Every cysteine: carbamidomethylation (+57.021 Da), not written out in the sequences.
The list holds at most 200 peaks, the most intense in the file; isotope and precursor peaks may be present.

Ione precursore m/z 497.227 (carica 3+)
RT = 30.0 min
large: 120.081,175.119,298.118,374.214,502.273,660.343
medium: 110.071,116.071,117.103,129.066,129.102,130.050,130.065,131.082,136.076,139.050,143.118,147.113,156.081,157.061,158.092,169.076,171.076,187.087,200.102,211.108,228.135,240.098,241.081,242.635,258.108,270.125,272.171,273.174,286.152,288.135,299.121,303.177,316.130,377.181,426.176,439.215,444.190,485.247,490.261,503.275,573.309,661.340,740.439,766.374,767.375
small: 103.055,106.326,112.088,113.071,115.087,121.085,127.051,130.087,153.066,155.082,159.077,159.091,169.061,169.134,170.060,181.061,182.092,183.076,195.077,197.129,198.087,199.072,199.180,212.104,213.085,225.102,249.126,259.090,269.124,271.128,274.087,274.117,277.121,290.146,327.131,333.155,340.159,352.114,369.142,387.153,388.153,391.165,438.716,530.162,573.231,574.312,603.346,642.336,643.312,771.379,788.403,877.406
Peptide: [Acetyl]-SWQEEQSAQAQR [90%]
Monoisotopic mass: 1488.6593 Da; Cleavages seen: 11 of 11; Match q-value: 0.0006; From protein: Calcium-binding and coiled-coil domain-containing protein 1 (CALCOCO1, Q9P1Z2); Precursor neutral mass: 1488.659 Da; Stretches of unproven order: none
Assigned peaks: 112.088: imm R-NH3, 130.050: b1, 158.092: y1-NH3, 159.091: imm W, 175.119: y1, 286.152: y2-NH3, 288.135: a2, 298.118: b2-H2O, 299.121: b2-H2O iso1, 303.177: y2, 316.130: b2, 369.142: int(QEE-H2O), 374.214: y3, 387.153: int(QEE), 426.176: b3-H2O, 444.190: b3, 485.247: y4-NH3, 502.273: y4, 503.275: y4 iso1, 573.231: b4, 573.309: y5, 574.312: y5 iso1, 642.336: y6-H2O, 643.312: y6-NH3, 660.343: y6, 771.379: y7-NH3, 788.403: y7

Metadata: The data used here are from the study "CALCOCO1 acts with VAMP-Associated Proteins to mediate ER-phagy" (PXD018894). Organism of origin: Homo sapiens. Recorded for this sample: strain: Flp-In T-REx HEK293; material: cell lysate; genotype: stable expression of EGFP-CALCOCO1; treatment: bait: EGFP-CALCOCO1; extract: GFP immunoprecipitate. Protein digestion was performed with trypsin. MS instrument: Q Exactive | fragmentation: HCD.